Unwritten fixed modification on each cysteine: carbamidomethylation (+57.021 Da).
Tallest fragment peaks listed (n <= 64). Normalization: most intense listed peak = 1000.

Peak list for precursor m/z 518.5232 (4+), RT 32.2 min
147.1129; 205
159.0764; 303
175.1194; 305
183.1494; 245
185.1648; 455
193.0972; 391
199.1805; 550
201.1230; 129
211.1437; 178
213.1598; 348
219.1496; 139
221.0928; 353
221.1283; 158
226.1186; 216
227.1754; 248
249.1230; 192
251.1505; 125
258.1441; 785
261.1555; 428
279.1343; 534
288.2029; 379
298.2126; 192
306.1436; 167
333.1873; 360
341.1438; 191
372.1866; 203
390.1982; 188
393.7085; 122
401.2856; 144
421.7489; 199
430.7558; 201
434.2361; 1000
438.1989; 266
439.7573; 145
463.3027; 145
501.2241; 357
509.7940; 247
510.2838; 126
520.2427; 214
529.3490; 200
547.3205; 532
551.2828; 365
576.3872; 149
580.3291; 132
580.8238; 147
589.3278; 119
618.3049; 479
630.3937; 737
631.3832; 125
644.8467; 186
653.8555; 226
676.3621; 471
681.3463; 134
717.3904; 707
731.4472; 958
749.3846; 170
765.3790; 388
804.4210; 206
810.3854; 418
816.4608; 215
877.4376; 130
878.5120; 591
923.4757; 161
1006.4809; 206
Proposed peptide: IVLHIKEDQTEFVEENK
P(correct): 0.99
Modifications: none; Chemical formula: C92H147N23O31; Monoisotopic mass: 2070.0633 Da; Precursor error: +0.2 ppm; Observed mass: 2070.064 Da; Order taken from the database: I1-V2, L3-H4, K6-T10, V13-E14
Explained peaks: 618.3049 (y5), 185.1648 (a2), 261.1555 (y2), 765.3790 (y6), 213.1598 (b2), 653.8555 (b11(2+)), 147.1129 (y1), 372.1866 (y3-H2O), 390.1982 (y3), 644.8467 (b11-H2O(2+)), 576.3872 (b5), 580.8238 (b10-NH3(2+)), 463.3027 (b4), 580.3291 (b10-H2O(2+)), 589.3278 (b10(2+))

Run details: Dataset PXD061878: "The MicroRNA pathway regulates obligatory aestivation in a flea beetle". This one is from Psylliodes chrysocephalus. Conditions of this sample: material: whole body, adult females (pool of 4). Digestion enzyme: trypsin. Mass spectrometer: Q Exactive. Fragmentation method: HCD.